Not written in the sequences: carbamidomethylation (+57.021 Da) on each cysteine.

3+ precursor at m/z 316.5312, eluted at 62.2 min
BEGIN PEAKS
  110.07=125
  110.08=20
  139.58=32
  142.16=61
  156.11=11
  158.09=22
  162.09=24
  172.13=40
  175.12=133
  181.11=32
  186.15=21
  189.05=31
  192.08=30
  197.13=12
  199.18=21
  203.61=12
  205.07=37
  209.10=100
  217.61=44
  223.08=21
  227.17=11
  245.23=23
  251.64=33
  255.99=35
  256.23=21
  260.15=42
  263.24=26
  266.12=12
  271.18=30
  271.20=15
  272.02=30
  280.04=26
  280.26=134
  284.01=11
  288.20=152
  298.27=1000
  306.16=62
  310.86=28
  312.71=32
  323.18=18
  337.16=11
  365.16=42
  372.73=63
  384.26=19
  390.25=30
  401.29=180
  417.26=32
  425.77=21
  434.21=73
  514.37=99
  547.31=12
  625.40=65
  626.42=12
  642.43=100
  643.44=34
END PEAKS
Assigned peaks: y1 +R = 175.12, y2 +L = 288.20, y3 +L = 401.29, y4 +L = 514.37, y5 +Q = 642.43, y6++ +H = 390.25, y7++ +A = 425.77, b3 +PAH = 306.16, b4 +Q = 434.21, b4++ = 217.61, y1-NH3 = 158.09, y2-NH3 = 271.18, y3-NH3 = 384.26, y5-NH3 = 625.40, y7-NH3++ = 417.26, precursor-NH3+++ = 310.86, int(AHQ) = 337.16, imm. H = 110.07
Ranking:
1. PAHQLLLR 99%
PTMs: none
Formula: C43H74N14O10
Theoretical neutral mass: 946.5712 Da
Mass error: +0.6 ppm
Cleavages seen: 7 of 7
Protein match: Killer cell lectin-like receptor subfamily G member 2 (KLRG2, A4D1S0)
Species: Homo sapiens

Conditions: The origin of the sample is Homo sapiens. Frag. method: HCD.